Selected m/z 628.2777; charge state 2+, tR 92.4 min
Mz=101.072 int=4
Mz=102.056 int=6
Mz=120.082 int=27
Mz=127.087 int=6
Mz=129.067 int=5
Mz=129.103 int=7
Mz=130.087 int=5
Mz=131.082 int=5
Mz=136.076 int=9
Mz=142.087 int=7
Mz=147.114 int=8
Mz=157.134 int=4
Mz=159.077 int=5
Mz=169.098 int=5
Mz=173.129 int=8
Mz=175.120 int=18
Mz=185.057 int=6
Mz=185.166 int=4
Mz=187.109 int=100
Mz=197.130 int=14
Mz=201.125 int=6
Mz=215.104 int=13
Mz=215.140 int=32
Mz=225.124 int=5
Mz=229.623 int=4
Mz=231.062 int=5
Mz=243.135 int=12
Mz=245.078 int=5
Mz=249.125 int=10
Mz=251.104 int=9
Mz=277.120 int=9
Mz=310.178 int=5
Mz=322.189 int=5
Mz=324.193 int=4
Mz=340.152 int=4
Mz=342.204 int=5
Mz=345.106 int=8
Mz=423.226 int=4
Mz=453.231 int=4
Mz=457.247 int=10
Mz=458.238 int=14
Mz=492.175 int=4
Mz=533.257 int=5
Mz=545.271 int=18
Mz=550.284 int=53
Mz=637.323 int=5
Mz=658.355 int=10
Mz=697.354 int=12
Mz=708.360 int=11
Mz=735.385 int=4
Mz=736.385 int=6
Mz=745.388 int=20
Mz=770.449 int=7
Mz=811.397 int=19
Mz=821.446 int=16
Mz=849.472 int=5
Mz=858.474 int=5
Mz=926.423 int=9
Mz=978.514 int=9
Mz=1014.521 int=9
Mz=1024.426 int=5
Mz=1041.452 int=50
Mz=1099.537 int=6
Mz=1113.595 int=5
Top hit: DVN(deam)DNFPMFR, 99%
Molecular formula: C55H78N14O18S | Bond coverage: 8 of 9 | Protein: Desmoglein-3 (DSG3, P32926) | Order not fixed by the main ion series: D1-V2
Ions assigned: 175.12 (y1+), 322.19 (y2+), 453.23 (y3+), 550.28 (y4+), 697.35 (y5+), 811.40 (y6+), 926.42 (y7+), 1041.45 (y8+), 215.10 (b2+), 533.26 (y4-NH3+), 1024.43 (y8-NH3+), 187.11 (a2+), 231.06 (N(deam)D internal), 345.11 (N(deam)DN internal), 492.18 (N(deam)DNF internal), 120.08 (Imm-F)

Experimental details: The origin of the sample is Homo sapiens. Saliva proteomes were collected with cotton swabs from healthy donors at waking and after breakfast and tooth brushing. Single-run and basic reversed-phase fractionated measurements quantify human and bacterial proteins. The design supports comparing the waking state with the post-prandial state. Sample conditions: material: saliva; clinical group: healthy; fraction: 5. Proteolysis was carried out with trypsin. Acquired with HCD fragmentation.